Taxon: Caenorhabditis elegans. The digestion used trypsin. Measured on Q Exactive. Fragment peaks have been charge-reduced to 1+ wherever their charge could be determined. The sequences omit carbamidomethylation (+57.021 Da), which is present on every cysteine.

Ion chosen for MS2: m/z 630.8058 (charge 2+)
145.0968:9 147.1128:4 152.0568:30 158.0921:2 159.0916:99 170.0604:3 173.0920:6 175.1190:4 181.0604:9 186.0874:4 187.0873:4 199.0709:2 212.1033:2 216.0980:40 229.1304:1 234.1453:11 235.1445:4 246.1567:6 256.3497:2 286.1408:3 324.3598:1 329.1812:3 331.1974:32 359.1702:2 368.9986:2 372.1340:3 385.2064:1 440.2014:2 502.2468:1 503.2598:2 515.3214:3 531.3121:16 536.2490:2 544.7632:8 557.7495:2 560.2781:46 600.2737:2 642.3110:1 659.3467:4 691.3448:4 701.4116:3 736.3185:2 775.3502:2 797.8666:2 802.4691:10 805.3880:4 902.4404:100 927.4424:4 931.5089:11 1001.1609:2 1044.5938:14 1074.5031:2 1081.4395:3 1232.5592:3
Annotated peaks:
a2 145.0968
y1 147.1128
immonium W 159.0916
b2 173.0920
int. PN 212.1033
y2 234.1453
b3 359.1702
int. PNC 372.1340
int. PSIS 385.2064
y5 531.3121
y9-NH3^2 536.2490
y9^2 544.7632
y6 691.3448
y7 805.3880
y8 902.4404
Best hit: TAWPNCPSISK
Certainty: confident
Modifications: only the fixed ones; Molecular formula: C55H85N15O17S; Bonds covered: 7 of 10; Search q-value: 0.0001; Taxon: Caenorhabditis elegans; Observed mass: 1259.597 Da